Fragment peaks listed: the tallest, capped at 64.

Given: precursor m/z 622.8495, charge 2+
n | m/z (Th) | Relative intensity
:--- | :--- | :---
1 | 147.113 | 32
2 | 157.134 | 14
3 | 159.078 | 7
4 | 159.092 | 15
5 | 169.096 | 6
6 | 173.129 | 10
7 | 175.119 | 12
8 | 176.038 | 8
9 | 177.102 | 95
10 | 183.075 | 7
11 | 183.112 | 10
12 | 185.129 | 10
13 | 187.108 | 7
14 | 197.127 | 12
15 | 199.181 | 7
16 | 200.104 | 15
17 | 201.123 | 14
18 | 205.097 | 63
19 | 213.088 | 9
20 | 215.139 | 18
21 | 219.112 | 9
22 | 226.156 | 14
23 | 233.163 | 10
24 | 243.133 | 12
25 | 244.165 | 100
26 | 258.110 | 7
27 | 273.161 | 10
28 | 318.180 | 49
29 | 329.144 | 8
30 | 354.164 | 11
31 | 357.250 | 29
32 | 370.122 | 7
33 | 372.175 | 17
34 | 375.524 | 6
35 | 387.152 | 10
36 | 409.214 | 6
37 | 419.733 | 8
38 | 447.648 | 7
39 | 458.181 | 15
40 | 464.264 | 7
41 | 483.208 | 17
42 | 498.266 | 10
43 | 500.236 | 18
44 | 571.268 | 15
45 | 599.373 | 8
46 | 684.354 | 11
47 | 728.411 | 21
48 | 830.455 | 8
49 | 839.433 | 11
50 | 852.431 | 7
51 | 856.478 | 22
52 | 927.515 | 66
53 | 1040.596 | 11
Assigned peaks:
147.113  y1 +K
244.165  y2 +P
357.250  y3 +L
599.373  y5 +EL
728.411  y6 +E
856.478  y7 +Q
927.515  y8 +A
464.264  y8 2+
1040.596  y9 +L
205.097  b2 +GF
318.180  b3 +L
226.156  y2-H2O
419.733  y7-H2O 2+
177.102  a2
157.134  LA-CO internal
185.129  LA internal
200.104  AQ internal
215.139  EL-CO internal
243.133  EL internal
258.110  QE internal
329.144  AQE internal
354.164  EEL-H2O internal
372.175  EEL internal
387.152  QEE internal
500.236  QEEL internal
Candidate sequences: {"GFLAQEELLPK": "near certain, 99%"}
Modifications: none | Theoretical neutral mass: 1243.6812 Da | Precursor error: +2.6 ppm | Intensity explained: 71% | Bond coverage: 8 of 10 | Species: Homo sapiens | Neutral mass: 1243.684 Da

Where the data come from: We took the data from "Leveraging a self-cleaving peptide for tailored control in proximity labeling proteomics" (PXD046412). Species of origin: Homo sapiens. Conditions of this sample: material: cells; extract: streptavidin pull-down of biotinylated proteins. Digest: trypsin. MS used: Q Exactive HF. Where isotope peaks gave a fragment's charge, it was converted to its singly charged m/z.